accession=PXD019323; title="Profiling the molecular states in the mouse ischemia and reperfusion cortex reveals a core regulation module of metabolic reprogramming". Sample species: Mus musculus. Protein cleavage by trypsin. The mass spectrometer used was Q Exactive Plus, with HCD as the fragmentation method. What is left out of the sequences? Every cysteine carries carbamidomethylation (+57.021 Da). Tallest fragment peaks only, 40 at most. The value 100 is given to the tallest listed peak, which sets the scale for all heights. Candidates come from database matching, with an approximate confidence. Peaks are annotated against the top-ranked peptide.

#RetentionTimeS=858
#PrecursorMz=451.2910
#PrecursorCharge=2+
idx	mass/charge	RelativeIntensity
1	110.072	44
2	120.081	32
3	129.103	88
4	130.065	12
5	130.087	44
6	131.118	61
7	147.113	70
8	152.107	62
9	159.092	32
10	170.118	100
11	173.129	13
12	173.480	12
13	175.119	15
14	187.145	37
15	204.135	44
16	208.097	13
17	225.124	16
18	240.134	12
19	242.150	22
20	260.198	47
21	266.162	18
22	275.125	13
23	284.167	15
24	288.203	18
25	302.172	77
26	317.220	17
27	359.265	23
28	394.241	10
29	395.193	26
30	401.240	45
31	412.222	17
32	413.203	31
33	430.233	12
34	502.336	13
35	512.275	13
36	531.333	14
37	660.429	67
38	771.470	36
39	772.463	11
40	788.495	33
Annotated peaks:
y1 +K 147.113
y2 +L 260.198
y3 +V 359.265
y5 +SK[+86.0368] 660.429
y6 +Q 788.495
b2 +LQ 242.150
y1-H2O 129.103
y1-NH3 130.087
y6-NH3 771.470
b2-NH3 225.124
internal-SK[+86.0368]V 401.240
internal-QSK[+86.0368]-H2O 412.222
internal-QSK[+86.0368] 430.233
Possible identities:
- LQSK[+86.0368]VLK - 90%
Modifications: hydroxyisobutyrylation on K4 | Monoisotopic mass: 900.5644 Da | Intensity explained: 41% | Measured neutral mass: 900.567 Da